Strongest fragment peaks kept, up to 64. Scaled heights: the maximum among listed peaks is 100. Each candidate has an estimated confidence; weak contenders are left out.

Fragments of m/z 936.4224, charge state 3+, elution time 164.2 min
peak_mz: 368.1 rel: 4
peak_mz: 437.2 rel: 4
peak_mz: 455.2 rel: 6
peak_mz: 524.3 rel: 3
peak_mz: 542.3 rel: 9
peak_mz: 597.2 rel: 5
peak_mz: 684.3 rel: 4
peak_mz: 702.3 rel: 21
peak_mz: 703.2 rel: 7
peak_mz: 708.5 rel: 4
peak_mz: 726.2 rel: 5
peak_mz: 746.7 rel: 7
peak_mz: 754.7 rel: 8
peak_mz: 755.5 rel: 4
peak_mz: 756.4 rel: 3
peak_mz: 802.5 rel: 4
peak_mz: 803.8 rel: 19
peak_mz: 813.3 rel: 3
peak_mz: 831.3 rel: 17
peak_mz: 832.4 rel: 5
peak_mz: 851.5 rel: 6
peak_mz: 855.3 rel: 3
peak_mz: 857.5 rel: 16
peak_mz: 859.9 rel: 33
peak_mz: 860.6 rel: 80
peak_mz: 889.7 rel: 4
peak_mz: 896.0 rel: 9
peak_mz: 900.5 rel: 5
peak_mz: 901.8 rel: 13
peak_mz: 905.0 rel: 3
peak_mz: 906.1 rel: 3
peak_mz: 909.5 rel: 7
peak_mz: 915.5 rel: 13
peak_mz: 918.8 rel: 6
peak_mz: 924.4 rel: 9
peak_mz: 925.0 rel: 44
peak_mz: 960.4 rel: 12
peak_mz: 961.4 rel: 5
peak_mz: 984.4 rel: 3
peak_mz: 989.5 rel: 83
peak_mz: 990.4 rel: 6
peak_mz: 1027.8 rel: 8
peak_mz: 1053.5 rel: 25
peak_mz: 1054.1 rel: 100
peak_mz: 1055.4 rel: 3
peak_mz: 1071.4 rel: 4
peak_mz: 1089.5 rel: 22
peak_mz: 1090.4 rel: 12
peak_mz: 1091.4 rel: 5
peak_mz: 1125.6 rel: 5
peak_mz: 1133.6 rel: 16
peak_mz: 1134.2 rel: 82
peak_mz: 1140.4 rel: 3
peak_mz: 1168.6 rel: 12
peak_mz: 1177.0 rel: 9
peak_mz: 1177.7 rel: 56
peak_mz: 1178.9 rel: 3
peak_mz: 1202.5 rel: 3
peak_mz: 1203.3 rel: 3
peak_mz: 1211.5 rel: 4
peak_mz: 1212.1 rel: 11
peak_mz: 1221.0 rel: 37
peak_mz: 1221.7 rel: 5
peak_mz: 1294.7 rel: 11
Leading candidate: [+229.1629]-IWGPAPFIDHQNIEEEC[+57.0215]SSM[+15.9949]DS (confident, 99%)
Modified residues: a TMT 6/10/11-plex tag on the N-terminus, carbamidomethylation on C17 and oxidation on M20; Theoretical neutral mass: 2806.2417 Da; Protein match: WD repeat-containing protein 26 (WDR26, Q9H7D7); Position in protein: 640-661; Organism: Homo sapiens; Observed mass: 2806.245 Da; Residues the ladder does not order: I1-A5, P6-Q11, M20-S22
Matched peaks: 368.1 [y(3)+] | 455.2 [y(4)+] | 542.3 [y(5)+] | 702.3 [y(6)+] | 831.3 [y(7)+] | 960.4 [y(8)+] | 1089.5 [y(9)+] | 1202.5 [y(10)+] | 1027.8 [y(17)++] | 754.7 [b(5)+] | 746.7 [b(11)++] | 803.8 [b(12)++] | 859.9 [b(13)++] | 924.4 [b(14)++] | 989.5 [b(15)++] | 1053.5 [b(16)++] | 1133.6 [b(17)++] | 1177.0 [b(18)++] | 1221.0 [b(19)++] | 437.2 [y(4)-H2O+] | 524.3 [y(5)-H2O+] | 684.3 [y(6)-H2O+] | 813.3 [y(7)-H2O+] | 1071.4 [y(9)-H2O+] | 915.5 [b(14)-H2O++] | 703.2 [y(6)+ isotope] | 832.4 [y(7)+ isotope] | 961.4 [y(8)+ isotope] | 1090.4 [y(9)+ isotope]

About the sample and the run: This one is from Homo sapiens. The sample: run type: fraction series; strain: Jurkat; material: cells; health: T-cell acute lymphoblastic leukemia cell line; time: 4 hours; tmt channels: vehicle (DMSO) x3, ALV1 1 µM, ALV2 1 µM; fraction: 16. The protease here was trypsin. These are CID spectra acquired on Orbitrap Fusion Lumos. MS2 resolution: low (0.5 m/z tolerance).